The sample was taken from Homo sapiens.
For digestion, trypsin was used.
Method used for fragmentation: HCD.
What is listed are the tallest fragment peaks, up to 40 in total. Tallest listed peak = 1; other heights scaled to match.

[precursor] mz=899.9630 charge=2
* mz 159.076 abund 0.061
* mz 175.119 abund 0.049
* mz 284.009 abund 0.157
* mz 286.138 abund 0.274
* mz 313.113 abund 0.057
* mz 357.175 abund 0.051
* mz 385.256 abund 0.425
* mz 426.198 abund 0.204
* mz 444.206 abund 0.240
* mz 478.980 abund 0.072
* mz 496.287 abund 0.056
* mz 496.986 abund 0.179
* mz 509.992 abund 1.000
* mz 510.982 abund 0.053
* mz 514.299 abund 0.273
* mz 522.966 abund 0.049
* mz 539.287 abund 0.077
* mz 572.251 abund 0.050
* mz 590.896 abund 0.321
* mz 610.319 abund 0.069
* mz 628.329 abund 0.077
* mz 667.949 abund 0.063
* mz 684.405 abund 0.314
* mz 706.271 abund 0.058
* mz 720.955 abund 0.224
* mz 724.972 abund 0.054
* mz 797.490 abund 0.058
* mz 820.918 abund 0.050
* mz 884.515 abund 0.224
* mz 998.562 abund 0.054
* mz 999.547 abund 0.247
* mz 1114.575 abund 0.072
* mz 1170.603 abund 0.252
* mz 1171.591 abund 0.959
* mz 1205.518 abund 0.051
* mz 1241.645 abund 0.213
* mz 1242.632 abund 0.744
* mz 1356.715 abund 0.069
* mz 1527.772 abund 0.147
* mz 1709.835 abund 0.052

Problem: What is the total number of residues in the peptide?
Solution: The peptide is 18 residues long.

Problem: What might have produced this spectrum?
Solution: SALGDLAGDN[+0.9840]SLGLEPLR
Confidence in the match: confident

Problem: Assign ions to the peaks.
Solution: b2 159.076; y1 175.119; int. LGD 286.138; int. ALGD 357.175; y3 385.256; b5-H2O 426.198; b5 444.206; y4-H2O 496.287; y4 514.299; b6-H2O 539.287; b7-H2O 610.319; b7 628.329; y6 684.405; y7 797.490; y16++ 820.918; y8 884.515; y9 999.547; y10 1114.575; y11 1171.591; y12 1242.632; y15 1527.772

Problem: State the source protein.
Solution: E3 ubiquitin-protein ligase RNF130 (RNF130, Q86XS8), residues 341 to 358.

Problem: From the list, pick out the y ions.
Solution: y1, y3, y4, y6, y7, y8, y9, y10, y11, y12, y15 and y16.